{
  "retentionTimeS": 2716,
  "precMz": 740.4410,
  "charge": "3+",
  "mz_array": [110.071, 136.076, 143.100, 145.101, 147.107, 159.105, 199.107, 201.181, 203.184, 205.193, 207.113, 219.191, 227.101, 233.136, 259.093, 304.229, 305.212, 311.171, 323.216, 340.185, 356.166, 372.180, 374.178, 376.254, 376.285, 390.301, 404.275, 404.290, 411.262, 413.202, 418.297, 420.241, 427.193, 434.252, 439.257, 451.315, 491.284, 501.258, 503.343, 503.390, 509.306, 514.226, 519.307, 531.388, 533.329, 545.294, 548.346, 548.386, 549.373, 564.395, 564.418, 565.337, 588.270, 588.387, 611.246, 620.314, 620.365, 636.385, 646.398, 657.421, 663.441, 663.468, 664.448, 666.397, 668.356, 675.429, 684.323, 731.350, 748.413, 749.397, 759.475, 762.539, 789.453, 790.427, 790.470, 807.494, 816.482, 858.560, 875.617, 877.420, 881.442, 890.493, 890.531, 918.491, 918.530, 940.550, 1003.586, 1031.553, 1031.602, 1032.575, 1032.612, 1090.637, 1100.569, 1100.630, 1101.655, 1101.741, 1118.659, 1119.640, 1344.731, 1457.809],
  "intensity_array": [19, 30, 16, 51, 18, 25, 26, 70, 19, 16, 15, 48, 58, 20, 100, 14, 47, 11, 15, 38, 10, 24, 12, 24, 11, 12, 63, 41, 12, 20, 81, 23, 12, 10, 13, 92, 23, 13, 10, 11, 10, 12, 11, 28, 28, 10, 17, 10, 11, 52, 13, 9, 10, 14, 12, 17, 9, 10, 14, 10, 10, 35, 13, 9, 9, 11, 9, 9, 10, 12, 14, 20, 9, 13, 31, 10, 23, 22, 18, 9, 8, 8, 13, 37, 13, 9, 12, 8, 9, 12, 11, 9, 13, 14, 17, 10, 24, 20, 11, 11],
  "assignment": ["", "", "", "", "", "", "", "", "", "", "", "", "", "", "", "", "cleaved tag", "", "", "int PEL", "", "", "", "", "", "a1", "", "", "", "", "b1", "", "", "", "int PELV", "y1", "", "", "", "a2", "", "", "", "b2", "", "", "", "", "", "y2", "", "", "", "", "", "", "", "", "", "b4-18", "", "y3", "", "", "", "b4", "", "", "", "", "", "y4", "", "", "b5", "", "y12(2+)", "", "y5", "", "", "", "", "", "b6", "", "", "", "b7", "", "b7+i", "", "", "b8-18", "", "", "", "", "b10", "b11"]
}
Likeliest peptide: (itraq8)-LLGSDQLSPELVVLK(itraq8)
Estimated confidence: near certain, 99%
PTMs: an iTRAQ 8-plex tag on the N-terminus and an iTRAQ 8-plex tag on K15 | Theoretical neutral mass: 2218.3398 Da | Precursor error: -17.4 ppm | Matched intensity: 29% | Bonds covered: 12 of 14

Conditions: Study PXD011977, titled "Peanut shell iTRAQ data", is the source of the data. The sample comes from Arachis hypogaea. Sample conditions: run type: fraction series; material: shell; extract: high-pH reversed-phase peptide fraction; itraq channels: mixed treatment conditions. Digestion: trypsin. The instrument was TripleTOF 5600.